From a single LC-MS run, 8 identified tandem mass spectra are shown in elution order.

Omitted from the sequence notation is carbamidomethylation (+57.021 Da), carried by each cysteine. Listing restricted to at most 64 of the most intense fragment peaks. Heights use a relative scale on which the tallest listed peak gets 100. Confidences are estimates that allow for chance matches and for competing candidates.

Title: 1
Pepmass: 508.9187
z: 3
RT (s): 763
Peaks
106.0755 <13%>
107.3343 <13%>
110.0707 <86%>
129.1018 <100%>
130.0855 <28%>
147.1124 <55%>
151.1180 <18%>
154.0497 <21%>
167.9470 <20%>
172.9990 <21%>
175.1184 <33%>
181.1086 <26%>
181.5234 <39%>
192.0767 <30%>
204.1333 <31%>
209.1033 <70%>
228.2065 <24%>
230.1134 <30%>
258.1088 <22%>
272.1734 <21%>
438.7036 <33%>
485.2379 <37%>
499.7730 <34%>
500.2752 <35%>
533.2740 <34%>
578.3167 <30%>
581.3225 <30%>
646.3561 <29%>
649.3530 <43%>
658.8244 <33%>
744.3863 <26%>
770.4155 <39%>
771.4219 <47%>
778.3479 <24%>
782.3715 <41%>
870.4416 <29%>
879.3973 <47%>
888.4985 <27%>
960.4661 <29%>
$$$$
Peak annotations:
147.1124: y1
204.1333: y2
578.3167: y6
649.3530: y7
960.4661: y10
658.8244: y14^2+
485.2379: y15^3+
209.1033: b2
438.7036: b9^2+
129.1018: y1-H2O
130.0855: y1-NH3
181.1086: a2
258.1088: int. AEG
110.0707: Imm-H
Peptide call: AHAEGVSSHASSISGK (prob. 90%)
Calculated monoisotopic mass: 1523.7328 Da
Intensity explained: 46%
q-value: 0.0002
Source protein: Phosphodiesterase (TGME49_280410, A0A125YZR8)
Residues: 145-160
Measured neutral mass: 1523.734 Da

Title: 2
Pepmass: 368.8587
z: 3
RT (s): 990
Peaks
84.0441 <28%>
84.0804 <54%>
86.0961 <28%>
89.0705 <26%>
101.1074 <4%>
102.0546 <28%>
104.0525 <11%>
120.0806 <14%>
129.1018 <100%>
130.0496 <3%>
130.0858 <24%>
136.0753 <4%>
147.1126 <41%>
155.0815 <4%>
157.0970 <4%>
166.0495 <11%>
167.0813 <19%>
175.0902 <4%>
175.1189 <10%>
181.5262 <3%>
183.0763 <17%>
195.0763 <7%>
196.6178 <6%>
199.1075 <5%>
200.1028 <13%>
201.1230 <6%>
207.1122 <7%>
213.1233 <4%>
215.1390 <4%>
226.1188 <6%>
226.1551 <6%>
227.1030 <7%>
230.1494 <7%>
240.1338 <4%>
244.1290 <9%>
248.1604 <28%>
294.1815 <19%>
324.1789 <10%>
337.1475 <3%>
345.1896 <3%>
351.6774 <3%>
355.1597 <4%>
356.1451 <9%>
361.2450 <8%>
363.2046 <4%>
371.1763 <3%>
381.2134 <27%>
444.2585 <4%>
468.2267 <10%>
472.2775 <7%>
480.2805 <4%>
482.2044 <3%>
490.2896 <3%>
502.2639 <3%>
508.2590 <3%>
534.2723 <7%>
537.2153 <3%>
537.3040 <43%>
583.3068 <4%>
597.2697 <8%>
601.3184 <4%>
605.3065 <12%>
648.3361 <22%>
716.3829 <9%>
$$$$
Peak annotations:
147.1126: y1
248.1604: y2
361.2450: y3
490.2896: y4
716.3829: y6
129.1018: y1-H2O
130.0858: y1-NH3
230.1494: y2-H2O
472.2775: y4-H2O
601.3184: y5-H2O
371.1763: b3-H2O
468.2267: b4-H2O
597.2697: b5-H2O
102.0546: a1
356.1451: int. PEE
84.0441: Imm-E-H2O
84.0804: Imm-K-NH3
86.0961: Imm-L/I
101.1074: Imm-K
104.0525: Imm-M
Peptide call: EMKPEEITK (prob. 99%)
Calculated monoisotopic mass: 1103.5533 Da
Intensity explained: 52%
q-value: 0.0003
Source protein: Alba 1 (TGME49_221380, S8GTT2)
Residues: 133-141
Measured neutral mass: 1103.554 Da

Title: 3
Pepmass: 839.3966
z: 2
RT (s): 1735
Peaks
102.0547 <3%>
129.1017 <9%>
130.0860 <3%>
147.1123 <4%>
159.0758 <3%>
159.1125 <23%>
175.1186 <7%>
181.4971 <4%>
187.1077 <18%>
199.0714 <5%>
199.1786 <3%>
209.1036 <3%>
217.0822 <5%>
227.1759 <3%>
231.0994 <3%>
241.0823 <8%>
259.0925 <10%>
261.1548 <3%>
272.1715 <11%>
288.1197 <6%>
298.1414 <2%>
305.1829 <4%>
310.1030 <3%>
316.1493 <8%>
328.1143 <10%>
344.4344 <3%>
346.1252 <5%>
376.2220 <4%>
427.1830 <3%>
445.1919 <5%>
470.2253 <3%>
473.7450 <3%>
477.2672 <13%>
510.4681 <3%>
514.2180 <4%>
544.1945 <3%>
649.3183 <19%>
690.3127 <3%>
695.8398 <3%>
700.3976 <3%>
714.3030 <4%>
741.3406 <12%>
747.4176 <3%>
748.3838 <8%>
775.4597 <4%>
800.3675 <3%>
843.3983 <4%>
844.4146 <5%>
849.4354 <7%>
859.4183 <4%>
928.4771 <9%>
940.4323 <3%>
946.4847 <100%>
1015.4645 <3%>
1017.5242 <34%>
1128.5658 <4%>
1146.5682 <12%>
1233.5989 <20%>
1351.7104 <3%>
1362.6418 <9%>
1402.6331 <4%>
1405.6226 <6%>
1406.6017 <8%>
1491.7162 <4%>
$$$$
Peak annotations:
147.1123: y1
305.1829: y3
376.2220: y4
477.2672: y5
649.3183: y7
748.3838: y8
849.4354: y9
946.4847: y10
473.7450: y10^2+
1017.5242: y11
1146.5682: y12
1233.5989: y13
1362.6418: y14
187.1077: b2
316.1493: b3
445.1919: b4
129.1017: y1-H2O
130.0860: y1-NH3
928.4771: y10-H2O
1128.5658: y12-H2O
298.1414: b3-H2O
427.1830: b4-H2O
514.2180: b5-H2O
714.3030: b7-H2O
159.1125: a2
159.0758: int. AS
199.0714: int. ES-H2O
217.0822: int. ES
231.0994: int. EE-CO
241.0823: int. EE-H2O
259.0925: int. EE
288.1197: int. SEA
328.1143: int. EES-H2O
346.1252: int. EES
470.2253: int. PTVGD
102.0547: Imm-E
Peptide call: SVEESEAPTVGDTASAK (prob. 99%)
Calculated monoisotopic mass: 1676.7741 Da
Intensity explained: 76%
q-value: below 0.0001
Source protein: Transmembrane protein (TGME49_278030, S8GAL4)
Residues: 608-624
Measured neutral mass: 1676.779 Da

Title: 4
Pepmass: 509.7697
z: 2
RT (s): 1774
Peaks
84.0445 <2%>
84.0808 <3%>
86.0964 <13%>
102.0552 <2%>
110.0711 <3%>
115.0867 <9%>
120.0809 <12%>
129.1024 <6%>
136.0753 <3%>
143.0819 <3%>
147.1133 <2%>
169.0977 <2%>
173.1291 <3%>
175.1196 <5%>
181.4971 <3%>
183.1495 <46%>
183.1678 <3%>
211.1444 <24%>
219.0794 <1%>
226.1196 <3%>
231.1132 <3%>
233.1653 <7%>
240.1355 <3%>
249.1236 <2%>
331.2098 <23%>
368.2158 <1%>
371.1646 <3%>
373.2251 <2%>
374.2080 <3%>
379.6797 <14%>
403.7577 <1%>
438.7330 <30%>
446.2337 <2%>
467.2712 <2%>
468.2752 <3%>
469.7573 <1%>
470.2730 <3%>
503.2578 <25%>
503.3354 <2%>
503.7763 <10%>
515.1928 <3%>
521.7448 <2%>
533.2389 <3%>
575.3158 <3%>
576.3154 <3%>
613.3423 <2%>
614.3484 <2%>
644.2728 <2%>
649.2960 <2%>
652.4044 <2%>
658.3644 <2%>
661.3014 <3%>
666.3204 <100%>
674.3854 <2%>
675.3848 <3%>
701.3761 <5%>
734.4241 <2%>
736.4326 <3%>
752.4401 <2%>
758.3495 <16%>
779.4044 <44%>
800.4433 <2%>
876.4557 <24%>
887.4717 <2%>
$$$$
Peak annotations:
175.1196: y1
331.2098: y3
446.2337: y4
503.2578: y5
666.3204: y6
779.4044: y7
876.4557: y8
438.7330: y8^2+
143.0819: b2
240.1355: b3
649.2960: y6-NH3
115.0867: a2
169.0977: int. AP
183.1495: int. PL-CO
211.1444: int. PL
374.2080: int. PLY
86.0964: Imm-L/I
136.0753: Imm-Y
Peptide call: AAPLYGDGVR (prob. 99%)
Calculated monoisotopic mass: 1017.5243 Da
Intensity explained: 69%
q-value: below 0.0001
Source protein: Uncharacterized protein (TGME49_203780, S8GE26)
Residues: 227-236
Measured neutral mass: 1017.525 Da
Probably mixed in: RPNVLATVVGENKK (3+, m/z 508.97): y1 147.1133, b4 467.2712, y5 575.3158, y6 674.3854, b7 752.4401

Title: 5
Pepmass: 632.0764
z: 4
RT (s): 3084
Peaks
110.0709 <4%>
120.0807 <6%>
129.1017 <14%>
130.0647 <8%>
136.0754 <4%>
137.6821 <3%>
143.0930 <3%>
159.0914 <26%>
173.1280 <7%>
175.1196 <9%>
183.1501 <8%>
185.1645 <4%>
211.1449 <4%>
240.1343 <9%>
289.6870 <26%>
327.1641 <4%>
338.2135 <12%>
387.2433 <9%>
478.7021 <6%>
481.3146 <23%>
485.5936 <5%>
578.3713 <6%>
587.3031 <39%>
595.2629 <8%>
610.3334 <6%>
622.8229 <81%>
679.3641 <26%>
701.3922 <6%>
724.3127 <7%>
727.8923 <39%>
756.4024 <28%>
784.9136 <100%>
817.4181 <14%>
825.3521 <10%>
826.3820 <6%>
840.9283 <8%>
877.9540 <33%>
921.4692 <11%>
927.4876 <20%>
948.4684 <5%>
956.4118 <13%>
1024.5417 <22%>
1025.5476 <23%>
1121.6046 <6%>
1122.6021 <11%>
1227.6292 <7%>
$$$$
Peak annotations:
175.1196: y1
817.4181: y8
587.3031: y11^2+
622.8229: y12^2+
679.3641: y13^2+
727.8923: y14^2+
485.5936: y14^3+
756.4024: y15^2+
784.9136: y16^2+
877.9540: y17^2+
921.4692: y18^2+
240.1343: b2-H2O
183.1501: int. PL-CO
211.1449: int. PL
159.0914: Imm-W
Peptide call: EKNAQLSWGGPLAAERPAAQTSSR (prob. 90%)
Calculated monoisotopic mass: 2524.2782 Da
Intensity explained: 59%
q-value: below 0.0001
Source protein: Uncharacterized protein (TGME49_229640, S8F075)
Residues: 371-394
Measured neutral mass: 2524.276 Da
Probably mixed in: KPAAIPPPPPPEISAAPSR (3+, m/z 631.69): b5 481.3146, b6 578.3713, y7 701.3922, y9 927.4876, y10 1024.5417, y11 1121.6046

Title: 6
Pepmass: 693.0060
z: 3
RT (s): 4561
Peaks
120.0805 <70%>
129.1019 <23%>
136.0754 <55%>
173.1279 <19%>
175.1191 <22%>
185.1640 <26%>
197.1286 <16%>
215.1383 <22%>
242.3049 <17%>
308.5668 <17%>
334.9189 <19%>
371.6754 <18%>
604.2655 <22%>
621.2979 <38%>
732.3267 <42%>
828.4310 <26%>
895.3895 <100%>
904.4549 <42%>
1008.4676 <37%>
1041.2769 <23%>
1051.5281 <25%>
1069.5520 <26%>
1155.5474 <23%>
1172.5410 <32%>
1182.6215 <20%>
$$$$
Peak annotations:
175.1191: y1
604.2655: y5
732.3267: y6
895.3895: y7
1008.4676: y8
1155.5474: y9
621.2979: b6
1069.5520: b10
1182.6215: b11
904.4549: b9-H2O
1051.5281: b10-H2O
197.1286: int. PV
120.0805: Imm-F
136.0754: Imm-Y
Peptide call: HPVTADISTFLYQDDQAR (prob. 90%)
Calculated monoisotopic mass: 2075.9912 Da
Intensity explained: 69%
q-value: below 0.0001
Source protein: Symplekin C-terminal domain-containing protein (TGME49_247330, S8ERS2)
Residues: 1859-1876
Measured neutral mass: 2075.996 Da

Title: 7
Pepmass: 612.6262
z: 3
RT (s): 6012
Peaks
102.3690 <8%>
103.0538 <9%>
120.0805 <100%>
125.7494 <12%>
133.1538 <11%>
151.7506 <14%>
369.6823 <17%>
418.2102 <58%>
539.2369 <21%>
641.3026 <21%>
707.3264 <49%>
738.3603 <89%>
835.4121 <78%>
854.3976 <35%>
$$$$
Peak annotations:
641.3026: y5
738.3603: y6
369.6823: y6^2+
835.4121: y7
418.2102: y7^2+
539.2369: b5
707.3264: b7
854.3976: b8
120.0805: Imm-F
Peptide call: HAGWSPAFFPPFFGDR (prob. 90%)
Calculated monoisotopic mass: 1834.8580 Da
Intensity explained: 90%
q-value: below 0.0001
Source protein: Uncharacterized protein (TGME49_269290, S8GIN8)
Residues: 929-944
Measured neutral mass: 1834.857 Da

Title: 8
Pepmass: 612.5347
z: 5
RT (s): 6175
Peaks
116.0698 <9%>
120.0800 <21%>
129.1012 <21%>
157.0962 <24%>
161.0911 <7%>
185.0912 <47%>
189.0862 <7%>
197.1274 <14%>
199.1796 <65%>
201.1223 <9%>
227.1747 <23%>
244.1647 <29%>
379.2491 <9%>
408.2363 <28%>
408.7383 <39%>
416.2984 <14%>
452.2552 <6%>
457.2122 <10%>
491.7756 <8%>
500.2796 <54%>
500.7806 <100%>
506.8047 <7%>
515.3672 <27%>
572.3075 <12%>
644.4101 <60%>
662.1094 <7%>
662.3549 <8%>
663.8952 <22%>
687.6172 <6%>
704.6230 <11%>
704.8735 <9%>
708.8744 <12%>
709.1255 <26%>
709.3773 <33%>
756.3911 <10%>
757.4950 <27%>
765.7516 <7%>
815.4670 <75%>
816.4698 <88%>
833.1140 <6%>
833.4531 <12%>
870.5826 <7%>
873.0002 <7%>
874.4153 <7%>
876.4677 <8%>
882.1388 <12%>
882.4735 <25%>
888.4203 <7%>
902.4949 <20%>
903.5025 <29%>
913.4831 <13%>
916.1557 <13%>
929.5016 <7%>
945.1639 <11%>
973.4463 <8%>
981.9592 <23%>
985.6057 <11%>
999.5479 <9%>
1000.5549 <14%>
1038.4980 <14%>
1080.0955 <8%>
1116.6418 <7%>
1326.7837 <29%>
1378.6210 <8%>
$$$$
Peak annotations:
416.2984: y3
515.3672: y4
644.4101: y5
757.4950: y6
379.2491: y6^2+
870.5826: y7
985.6057: y8
1116.6418: y9
1326.7837: y11
663.8952: y11^2+
765.7516: y20^3+
833.1140: y22^3+
882.1388: y23^3+
227.1747: b2
129.1012: y1-H2O
199.1796: a2
457.2122: int. PLMD
120.0800: Imm-F
833.4531: y22^3+ M+1
882.4735: y23^3+ M+1
Peptide call: ILSTFTTHQATNGTMKPLMDLLEVLRK (prob. 99%)
Calculated monoisotopic mass: 3057.6355 Da
Intensity explained: 32%
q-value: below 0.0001
Source protein: Cytochrome p450 superfamily protein (TGME49_315770, S8EQL7)
Residues: 184-210
Measured neutral mass: 3057.637 Da

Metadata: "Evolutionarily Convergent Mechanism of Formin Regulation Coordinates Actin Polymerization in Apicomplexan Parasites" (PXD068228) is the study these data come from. Biological source: Toxoplasma gondii ME49. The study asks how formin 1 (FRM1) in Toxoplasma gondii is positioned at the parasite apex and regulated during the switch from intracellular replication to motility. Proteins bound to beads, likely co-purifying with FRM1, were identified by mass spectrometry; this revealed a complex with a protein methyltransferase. Sample details: strain: ME49; extract: in-gel tryptic digest. Peptides were produced with trypsin as the protease. Instrument of acquisition: Orbitrap Eclipse.